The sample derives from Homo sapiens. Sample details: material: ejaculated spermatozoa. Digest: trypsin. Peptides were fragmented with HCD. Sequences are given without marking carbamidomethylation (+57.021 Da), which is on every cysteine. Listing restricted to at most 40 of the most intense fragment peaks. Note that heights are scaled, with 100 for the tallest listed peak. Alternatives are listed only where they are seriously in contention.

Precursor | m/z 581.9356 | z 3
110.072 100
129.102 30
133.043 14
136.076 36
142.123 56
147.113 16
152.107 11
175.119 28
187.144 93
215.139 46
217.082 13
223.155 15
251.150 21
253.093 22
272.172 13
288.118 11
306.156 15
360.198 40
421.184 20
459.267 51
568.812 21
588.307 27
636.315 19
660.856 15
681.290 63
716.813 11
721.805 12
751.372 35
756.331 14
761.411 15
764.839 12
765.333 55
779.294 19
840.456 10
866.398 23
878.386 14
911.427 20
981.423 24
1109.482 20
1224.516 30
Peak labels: 175.119 [y1] | 360.198 [y3] | 459.267 [y4] | 588.307 [y5] | 751.372 [y6] | 866.398 [y7] | 981.423 [y8] | 1109.482 [y9] | 1224.516 [y10] | 681.290 [y11++] | 716.813 [y12++] | 765.333 [y13++] | 215.139 [b2] | 756.331 [y13-H2O++] | 187.144 [a2] | 253.093 [HD internal] | 306.156 [PAH internal] | 421.184 [PAHD internal] | 110.072 [immonium H] | 136.076 [immonium Y]
Leading candidate: ITPAHDQN(+0.98)DYEVGQR, strong
Modified residues: deamidation on N8 | Molecular formula: C73H110N22O28 | Calculated monoisotopic mass: 1742.7860 Da | Mass error: -0.6 ppm | Bond coverage: 12 of 14 | Species: Homo sapiens | Neutral mass: 1742.785 Da | Residues the ladder does not order: I1-T2, G13-Q14